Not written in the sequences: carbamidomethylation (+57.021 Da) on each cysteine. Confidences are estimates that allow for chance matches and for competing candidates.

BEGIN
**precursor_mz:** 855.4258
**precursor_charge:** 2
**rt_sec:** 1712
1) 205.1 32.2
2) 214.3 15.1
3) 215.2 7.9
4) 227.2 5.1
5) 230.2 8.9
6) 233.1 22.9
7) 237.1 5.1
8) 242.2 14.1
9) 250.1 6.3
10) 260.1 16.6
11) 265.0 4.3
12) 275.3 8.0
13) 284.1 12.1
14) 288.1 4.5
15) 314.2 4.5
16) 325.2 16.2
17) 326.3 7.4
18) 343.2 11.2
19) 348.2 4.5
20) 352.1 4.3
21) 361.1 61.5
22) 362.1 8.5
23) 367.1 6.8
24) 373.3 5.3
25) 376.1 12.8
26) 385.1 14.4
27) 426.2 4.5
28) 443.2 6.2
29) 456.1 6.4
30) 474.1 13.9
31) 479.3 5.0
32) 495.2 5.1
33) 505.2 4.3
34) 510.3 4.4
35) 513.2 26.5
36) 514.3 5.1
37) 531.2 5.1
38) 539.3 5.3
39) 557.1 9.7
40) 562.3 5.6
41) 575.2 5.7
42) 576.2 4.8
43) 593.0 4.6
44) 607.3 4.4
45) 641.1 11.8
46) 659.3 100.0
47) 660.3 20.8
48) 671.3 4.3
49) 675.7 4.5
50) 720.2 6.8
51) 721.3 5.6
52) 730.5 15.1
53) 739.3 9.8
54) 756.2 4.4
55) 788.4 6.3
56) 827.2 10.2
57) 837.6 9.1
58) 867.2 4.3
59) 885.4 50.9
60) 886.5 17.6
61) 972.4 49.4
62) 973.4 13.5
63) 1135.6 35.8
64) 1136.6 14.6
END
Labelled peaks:
a2+: 205.1
b2+: 233.1
y2+: 275.3
b3-H2O+: 343.2
b3+: 361.1
b3+ M+1: 362.1
y3+: 376.1
y8++: 443.2
b4-H2O+: 456.1
b4+: 474.1
y4+: 505.2
b5-H2O+: 557.1
y5+: 562.3
b5+: 575.2
y6+: 659.3
y6+ M+1: 660.3
b6-H2O+: 720.2
y13-H2O++: 730.5
y13++: 739.3
y7+: 788.4
y8+: 885.4
y8+ M+1: 886.5
y9+: 972.4
y9+ M+1: 973.4
y10+: 1135.6
y10+ M+1: 1136.6
First choice: TMQLTYSPEPGETKK
Certainty: low, 50%
Alternative assignments: TMQITYSPEPGETKK (low, 50%)
Leucine and isoleucine cannot be told apart here.
Neutral mass: 1708.837 Da

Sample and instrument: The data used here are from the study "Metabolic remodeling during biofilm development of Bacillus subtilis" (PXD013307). In terms of species, the sample is from Bacillus subtilis subsp. subtilis NCIB 3610 = ATCC 6051 = DSM 10. The sample: strain: NCIB 3610; material: pellicle biofilm cells; time: 32 h. The sample was digested using trypsin. MS2 fragmentation method: HCD. Fragment masses are of low resolution, good to about 0.5 m/z.